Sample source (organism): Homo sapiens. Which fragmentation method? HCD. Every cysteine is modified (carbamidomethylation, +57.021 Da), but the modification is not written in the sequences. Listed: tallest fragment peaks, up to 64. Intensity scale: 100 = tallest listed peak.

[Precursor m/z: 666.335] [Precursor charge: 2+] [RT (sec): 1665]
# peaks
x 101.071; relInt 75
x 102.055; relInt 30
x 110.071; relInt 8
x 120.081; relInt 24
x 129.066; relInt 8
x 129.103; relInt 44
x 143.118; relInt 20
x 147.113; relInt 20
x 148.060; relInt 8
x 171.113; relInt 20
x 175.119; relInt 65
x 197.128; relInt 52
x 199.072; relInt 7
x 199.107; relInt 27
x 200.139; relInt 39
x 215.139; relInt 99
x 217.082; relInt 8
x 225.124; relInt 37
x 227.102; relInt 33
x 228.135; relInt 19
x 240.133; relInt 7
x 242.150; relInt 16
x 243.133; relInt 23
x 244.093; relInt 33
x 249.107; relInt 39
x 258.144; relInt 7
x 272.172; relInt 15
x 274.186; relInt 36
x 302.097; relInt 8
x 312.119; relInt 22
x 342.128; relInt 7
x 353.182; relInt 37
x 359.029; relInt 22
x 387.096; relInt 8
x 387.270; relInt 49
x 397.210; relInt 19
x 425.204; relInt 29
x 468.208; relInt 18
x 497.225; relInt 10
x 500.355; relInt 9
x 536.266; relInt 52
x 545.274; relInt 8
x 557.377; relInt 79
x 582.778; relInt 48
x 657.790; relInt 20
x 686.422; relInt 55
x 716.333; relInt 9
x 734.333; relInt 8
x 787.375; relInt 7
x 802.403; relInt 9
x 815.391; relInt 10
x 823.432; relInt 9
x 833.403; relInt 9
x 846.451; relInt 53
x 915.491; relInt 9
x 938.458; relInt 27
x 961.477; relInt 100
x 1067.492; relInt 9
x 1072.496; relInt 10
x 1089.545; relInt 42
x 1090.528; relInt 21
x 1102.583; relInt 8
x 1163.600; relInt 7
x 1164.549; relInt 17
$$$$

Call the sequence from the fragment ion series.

At charge 2+, a precursor m/z of 666.335 gives a neutral mass of 1330.655 Da.

Start at 19.018 (water plus a proton) and follow the y series from the C-terminus:
y1 175.119: +156.101 = R
y2 274.186: +99.067 = V
y3 387.270: +113.084 = L/I
y4 500.355: +113.085 = L/I
y5 557.377: +57.022 = G
y6 686.422: +129.045 = E
y7 846.451: +160.029 = C(+57.02)
y8 961.477: +115.026 = D
y9 1089.545: +128.068 = Q
The gap from the last y ion to the whole peptide (MH+) is 242.12, which corresponds to a gap that could be E + L/I, or N + Q

Sequence with mass gaps: <242.12>QDCEGLLVR. Leu and Ile weigh the same, so both are written L.

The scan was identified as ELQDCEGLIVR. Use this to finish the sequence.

EL accounts for the 242.12 gap (calc. 242.127).
Its calculated mass is 1330.655 Da, and the precursor gives 1330.655.

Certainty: 99%
Peaks accounted for:
imm Q	101.071
a1	102.055
int(GL-28)	143.118
int(GL)	171.113
y1	175.119
a2	215.139
b2-18	225.124
int(LQ)	242.150
b2	243.133
int(QD)	244.093
y2	274.186
b3-18	353.182
y3	387.270
b4-18	468.208
y4	500.355
y9-18^2+	536.266
y9^2+	545.274
y5	557.377
y6	686.422
y7	846.451
y8	961.477
y9-17	1072.496
y9	1089.545